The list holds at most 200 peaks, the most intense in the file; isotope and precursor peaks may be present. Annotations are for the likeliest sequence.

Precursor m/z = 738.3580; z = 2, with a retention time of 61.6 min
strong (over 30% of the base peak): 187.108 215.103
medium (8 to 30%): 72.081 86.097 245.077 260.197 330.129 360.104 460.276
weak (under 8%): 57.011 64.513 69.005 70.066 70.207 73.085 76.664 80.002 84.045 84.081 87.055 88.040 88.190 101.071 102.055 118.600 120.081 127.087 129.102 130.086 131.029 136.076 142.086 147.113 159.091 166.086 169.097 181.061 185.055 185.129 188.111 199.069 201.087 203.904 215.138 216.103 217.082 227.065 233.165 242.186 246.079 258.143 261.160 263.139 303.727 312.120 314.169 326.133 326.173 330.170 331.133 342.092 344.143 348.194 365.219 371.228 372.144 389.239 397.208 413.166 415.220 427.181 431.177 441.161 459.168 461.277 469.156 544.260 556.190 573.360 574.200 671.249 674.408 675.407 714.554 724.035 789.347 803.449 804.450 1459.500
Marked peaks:
147.113	y1
260.197	y2
389.239	y3
460.276	y4
573.360	y5
674.408	y6
803.449	y7
215.103	b2
330.129	b3
459.168	b4
574.200	b5
129.102	y1-H2O
130.086	y1-NH3
242.186	y2-H2O
371.228	y3-H2O
312.120	b3-H2O
441.161	b4-H2O
556.190	b5-H2O
88.040	a1
187.108	a2
431.177	a4
185.129	int. LA
201.087	int. AE
215.138	int. TL
217.082	int. DE-CO
227.065	int. DE-H2O
245.077	int. DE
314.169	int. LAE
326.133	int. VDE-H2O
342.092	int. DED-H2O
344.143	int. VDE
360.104	int. DED
415.220	int. ETLA
72.081	Imm-V
84.045	Imm-E-H2O
84.081	Imm-K-NH3
86.097	Imm-L/I
102.055	Imm-E
73.085	Imm-V M+1
188.111	a2 M+1
216.103	b2 M+1
246.079	int. DE M+1
331.133	b3 M+1
461.277	y4 M+1
675.407	y6 M+1
804.450	y7 M+1
Potential peptides:
#1 DVDEDVETLAELK [very strong, 99%]
Formula: C62H102N14O27
Precursor error: -1.7 ppm
Matched intensity: 83%
Bond coverage: 11 of 12
Measured neutral mass: 1474.701 Da
Stretches of unproven order: D1-V2

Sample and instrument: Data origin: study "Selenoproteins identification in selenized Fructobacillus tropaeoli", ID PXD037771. Species: Fructobacillus tropaeoli. Sample details: strain: CRL 2034; material: cell-free extract; medium: MRSf; time: 24 h growth; extract: size-exclusion chromatography selenium peak fraction, trypsin digest. Enzyme used for proteolysis: trypsin. The fragmentation method was HCD, and the measurements were made on Q Exactive HF.